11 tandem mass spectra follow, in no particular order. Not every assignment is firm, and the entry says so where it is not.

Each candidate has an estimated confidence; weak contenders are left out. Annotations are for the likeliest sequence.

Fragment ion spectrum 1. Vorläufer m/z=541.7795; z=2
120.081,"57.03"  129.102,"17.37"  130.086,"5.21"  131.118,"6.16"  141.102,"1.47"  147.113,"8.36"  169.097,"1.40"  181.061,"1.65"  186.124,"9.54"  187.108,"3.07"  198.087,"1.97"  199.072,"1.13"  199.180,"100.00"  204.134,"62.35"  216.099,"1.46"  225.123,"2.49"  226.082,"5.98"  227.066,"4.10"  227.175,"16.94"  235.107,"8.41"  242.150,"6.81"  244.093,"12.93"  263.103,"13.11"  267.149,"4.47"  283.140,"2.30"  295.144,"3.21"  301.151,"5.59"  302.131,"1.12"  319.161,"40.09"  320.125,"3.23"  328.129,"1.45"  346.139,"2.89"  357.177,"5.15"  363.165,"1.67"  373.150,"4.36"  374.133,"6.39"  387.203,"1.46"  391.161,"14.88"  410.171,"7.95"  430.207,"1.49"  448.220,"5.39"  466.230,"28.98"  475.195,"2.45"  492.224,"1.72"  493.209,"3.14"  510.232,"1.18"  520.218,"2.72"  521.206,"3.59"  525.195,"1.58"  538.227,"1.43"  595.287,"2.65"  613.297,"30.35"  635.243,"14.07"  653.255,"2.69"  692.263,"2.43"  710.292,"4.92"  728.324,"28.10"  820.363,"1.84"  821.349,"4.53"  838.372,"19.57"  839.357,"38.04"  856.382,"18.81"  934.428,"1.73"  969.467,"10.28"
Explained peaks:
- 147.113: y1
- 856.382: y6
- 969.467: y7
- 227.175: b2
- 387.203: b3
- 129.102: y1-H2O
- 130.086: y1-NH3
- 839.357: y6-NH3
- 199.180: a2
- 120.081: imm. F
Match: ILC[Carbamidomethyl]C[Carbamidomethyl]KFNK
Estimated probability: 0.35

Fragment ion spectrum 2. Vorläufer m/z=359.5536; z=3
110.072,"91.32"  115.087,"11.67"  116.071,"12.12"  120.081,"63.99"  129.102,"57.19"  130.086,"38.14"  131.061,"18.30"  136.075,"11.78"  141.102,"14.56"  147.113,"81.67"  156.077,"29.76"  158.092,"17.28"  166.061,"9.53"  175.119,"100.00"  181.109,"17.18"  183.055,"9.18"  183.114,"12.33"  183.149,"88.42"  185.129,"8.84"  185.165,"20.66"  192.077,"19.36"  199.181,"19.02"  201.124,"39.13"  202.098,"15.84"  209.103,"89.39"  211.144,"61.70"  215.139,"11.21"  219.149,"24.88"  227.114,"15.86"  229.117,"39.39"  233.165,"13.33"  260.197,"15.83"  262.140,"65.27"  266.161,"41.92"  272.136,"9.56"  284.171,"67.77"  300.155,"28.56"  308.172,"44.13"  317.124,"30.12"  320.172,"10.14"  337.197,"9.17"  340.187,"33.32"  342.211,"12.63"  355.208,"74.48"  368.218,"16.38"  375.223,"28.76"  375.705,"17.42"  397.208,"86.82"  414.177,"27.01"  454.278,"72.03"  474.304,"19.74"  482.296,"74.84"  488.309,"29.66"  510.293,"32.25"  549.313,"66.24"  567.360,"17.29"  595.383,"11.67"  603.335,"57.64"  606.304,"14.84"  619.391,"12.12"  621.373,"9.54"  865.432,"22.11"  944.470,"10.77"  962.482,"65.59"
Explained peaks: -
Match: no reliable match

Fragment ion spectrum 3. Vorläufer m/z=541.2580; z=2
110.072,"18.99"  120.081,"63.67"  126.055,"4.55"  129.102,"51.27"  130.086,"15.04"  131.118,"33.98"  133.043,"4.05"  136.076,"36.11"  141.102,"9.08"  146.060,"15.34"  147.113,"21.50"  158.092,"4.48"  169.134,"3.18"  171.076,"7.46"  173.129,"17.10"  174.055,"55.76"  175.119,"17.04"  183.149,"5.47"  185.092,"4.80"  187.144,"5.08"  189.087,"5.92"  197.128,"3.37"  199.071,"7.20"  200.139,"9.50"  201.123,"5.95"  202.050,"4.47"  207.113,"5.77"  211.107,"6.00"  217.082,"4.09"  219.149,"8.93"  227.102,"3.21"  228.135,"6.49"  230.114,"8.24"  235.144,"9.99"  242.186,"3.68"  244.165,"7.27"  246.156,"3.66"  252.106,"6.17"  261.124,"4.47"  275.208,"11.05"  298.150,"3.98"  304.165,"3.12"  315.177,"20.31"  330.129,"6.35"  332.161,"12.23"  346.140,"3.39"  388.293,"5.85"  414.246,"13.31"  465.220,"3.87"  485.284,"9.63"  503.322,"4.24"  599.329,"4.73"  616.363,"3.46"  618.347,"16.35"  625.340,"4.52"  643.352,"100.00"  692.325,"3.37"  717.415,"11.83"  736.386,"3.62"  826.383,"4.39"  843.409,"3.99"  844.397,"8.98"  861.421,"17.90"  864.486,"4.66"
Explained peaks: -
Match: unknown

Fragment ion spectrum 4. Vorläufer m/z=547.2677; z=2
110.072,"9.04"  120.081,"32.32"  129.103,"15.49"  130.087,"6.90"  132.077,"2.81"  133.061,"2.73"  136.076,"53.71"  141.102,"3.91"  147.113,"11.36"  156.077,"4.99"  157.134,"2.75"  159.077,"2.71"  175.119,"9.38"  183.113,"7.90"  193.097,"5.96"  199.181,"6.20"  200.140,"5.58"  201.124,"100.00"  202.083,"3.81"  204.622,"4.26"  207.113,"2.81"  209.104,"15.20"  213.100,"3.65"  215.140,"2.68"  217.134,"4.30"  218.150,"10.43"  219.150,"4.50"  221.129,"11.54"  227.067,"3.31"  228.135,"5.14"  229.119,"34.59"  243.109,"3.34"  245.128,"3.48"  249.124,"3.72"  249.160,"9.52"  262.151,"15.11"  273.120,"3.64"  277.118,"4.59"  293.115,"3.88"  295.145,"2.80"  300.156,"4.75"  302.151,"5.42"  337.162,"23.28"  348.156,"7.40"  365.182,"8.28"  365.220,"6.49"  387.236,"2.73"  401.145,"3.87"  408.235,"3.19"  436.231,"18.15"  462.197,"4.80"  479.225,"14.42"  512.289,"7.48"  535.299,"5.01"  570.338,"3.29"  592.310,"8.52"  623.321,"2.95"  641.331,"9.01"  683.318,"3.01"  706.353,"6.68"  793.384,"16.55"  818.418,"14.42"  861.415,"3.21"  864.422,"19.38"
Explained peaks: -
Match: not identified

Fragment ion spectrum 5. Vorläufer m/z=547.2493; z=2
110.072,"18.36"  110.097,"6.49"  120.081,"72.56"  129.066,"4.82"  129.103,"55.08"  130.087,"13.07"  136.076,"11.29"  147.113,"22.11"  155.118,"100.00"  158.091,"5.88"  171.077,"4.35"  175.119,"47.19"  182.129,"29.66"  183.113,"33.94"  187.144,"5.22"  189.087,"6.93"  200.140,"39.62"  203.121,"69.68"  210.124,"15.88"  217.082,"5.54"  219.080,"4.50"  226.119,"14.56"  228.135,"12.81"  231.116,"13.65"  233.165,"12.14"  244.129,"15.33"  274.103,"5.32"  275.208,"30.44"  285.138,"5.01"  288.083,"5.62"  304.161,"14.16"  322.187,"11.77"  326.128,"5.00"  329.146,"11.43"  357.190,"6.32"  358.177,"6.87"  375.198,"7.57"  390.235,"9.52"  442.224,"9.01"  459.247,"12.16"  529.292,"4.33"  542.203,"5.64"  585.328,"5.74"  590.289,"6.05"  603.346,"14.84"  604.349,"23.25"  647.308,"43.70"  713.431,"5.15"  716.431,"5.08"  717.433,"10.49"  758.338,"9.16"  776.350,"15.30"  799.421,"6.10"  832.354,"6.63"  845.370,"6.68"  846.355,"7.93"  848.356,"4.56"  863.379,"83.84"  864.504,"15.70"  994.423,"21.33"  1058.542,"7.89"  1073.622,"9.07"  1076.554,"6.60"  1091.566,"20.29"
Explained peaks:
- 175.119: y1
- 776.350: y6
- 863.379: y7
- 994.423: y8
- 231.116: b2
- 158.091: y1-NH3
- 758.338: y6-H2O
- 845.370: y7-H2O
- 846.355: y7-NH3
- 203.121: a2
- 110.072: imm. H
- 120.081: imm. F
Match: VMSMHFEGR
Estimated probability: 0.65

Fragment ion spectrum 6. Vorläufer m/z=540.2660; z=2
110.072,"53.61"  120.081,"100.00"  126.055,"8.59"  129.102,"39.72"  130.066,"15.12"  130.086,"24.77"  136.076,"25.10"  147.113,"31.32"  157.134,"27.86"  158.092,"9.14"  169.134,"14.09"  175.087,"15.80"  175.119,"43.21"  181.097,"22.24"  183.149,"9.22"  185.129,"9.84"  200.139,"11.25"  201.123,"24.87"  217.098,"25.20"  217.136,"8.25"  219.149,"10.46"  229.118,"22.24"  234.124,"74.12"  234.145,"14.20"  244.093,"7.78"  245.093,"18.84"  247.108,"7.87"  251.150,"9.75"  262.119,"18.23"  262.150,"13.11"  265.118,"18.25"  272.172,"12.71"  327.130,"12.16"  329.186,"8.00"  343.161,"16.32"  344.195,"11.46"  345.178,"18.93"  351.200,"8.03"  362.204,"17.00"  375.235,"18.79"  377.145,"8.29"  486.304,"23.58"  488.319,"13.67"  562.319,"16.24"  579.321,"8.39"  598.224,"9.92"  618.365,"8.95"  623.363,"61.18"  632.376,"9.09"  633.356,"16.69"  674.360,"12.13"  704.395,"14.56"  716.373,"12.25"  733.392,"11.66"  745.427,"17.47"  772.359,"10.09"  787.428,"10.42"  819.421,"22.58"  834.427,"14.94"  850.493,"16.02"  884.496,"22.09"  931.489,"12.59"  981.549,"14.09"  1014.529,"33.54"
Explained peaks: -
Match: none found

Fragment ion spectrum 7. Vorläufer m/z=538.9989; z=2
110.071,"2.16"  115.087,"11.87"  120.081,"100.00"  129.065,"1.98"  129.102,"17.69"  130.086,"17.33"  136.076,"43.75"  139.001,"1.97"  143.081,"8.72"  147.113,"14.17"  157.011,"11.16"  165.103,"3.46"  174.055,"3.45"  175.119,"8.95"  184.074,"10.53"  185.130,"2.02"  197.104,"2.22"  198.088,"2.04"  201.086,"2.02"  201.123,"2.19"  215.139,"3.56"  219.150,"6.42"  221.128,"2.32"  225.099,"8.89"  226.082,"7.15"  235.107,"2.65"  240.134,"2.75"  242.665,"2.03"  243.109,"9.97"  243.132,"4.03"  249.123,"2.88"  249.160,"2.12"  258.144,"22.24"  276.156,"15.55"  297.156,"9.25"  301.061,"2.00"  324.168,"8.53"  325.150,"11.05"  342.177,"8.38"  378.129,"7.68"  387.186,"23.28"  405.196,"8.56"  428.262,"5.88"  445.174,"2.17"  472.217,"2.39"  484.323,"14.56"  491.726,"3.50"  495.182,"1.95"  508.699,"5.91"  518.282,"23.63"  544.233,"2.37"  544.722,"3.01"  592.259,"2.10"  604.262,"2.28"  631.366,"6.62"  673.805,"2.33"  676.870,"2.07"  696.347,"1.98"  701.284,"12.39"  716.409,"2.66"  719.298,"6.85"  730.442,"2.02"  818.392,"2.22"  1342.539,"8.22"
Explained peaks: -
Match: unassigned

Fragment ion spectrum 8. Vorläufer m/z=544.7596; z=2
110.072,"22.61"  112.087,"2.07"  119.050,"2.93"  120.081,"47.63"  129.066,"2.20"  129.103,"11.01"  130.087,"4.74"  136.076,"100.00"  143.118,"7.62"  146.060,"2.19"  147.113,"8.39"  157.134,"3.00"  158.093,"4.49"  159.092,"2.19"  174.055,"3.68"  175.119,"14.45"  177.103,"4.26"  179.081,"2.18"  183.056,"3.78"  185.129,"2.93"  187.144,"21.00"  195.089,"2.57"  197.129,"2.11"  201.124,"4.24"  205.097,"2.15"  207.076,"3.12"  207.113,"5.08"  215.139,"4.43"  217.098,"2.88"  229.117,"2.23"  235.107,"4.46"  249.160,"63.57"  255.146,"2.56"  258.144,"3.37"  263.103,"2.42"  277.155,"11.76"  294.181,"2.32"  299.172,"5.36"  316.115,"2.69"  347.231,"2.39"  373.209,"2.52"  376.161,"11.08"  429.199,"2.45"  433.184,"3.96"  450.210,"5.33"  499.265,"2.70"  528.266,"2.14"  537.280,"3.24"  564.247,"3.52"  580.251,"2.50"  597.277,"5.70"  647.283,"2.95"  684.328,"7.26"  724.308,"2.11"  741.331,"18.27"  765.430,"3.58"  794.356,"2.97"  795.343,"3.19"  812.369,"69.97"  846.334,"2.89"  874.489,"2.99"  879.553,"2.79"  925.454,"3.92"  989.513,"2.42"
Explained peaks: -
Match: unidentified

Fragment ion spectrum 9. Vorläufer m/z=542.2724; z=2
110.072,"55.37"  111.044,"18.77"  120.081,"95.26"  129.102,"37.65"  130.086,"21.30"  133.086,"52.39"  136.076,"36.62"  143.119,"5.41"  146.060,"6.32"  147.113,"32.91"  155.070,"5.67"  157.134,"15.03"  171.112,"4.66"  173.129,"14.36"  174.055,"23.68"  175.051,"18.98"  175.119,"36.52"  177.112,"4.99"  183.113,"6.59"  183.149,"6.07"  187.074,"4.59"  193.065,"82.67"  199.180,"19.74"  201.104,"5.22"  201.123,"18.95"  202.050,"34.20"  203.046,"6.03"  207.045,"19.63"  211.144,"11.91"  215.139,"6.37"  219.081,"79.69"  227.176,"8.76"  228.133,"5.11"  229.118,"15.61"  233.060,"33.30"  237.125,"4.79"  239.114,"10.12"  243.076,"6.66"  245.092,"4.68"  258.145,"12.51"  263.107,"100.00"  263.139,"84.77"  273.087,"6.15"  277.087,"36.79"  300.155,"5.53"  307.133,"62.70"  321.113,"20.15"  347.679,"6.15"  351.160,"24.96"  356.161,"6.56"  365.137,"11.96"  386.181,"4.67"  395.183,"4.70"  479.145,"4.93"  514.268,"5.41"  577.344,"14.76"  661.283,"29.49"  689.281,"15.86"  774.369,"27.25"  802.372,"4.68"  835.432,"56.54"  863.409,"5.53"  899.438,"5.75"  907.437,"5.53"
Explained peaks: -
Match: no confident match

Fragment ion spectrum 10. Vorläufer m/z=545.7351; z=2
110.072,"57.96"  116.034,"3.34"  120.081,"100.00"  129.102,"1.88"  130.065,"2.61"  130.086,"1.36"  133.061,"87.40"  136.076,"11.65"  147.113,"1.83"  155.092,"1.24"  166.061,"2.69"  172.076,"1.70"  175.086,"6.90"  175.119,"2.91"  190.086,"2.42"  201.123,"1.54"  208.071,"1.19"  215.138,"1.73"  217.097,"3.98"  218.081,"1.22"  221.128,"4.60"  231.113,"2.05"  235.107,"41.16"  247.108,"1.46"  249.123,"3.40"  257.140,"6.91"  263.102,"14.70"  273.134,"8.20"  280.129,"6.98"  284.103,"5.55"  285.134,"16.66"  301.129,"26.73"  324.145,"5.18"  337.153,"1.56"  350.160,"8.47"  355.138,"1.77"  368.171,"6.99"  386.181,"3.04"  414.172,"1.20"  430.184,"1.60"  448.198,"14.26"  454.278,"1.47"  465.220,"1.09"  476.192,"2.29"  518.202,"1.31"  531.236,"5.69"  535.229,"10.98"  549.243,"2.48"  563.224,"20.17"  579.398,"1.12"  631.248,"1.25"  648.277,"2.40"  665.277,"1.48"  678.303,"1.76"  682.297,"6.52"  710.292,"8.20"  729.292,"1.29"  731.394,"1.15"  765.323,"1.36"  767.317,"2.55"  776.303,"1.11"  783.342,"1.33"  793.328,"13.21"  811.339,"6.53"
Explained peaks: -
Match: no confident match

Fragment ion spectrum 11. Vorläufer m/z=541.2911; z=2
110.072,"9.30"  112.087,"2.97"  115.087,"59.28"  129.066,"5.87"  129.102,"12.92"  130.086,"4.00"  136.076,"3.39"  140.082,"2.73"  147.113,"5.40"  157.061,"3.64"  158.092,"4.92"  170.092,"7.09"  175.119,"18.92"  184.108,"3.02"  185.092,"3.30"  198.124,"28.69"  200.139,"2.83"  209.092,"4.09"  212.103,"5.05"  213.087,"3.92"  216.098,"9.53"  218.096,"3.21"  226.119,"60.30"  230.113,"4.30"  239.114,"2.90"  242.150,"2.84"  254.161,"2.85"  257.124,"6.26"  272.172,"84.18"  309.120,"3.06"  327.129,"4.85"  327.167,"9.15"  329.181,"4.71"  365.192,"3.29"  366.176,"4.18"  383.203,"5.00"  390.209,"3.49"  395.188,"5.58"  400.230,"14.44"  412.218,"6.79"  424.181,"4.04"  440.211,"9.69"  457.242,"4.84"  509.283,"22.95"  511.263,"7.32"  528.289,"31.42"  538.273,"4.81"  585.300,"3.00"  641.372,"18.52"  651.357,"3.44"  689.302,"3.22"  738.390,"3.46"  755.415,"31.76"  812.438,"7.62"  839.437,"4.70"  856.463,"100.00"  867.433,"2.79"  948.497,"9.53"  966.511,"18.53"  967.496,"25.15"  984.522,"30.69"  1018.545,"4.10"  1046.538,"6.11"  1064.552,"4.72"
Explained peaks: -
Match: no reliable match

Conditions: Species listed for the study: Spodoptera frugiperda and Trichoplusia ni. Cleaved with trypsin. Where isotope peaks gave a fragment's charge, it was converted to its singly charged m/z.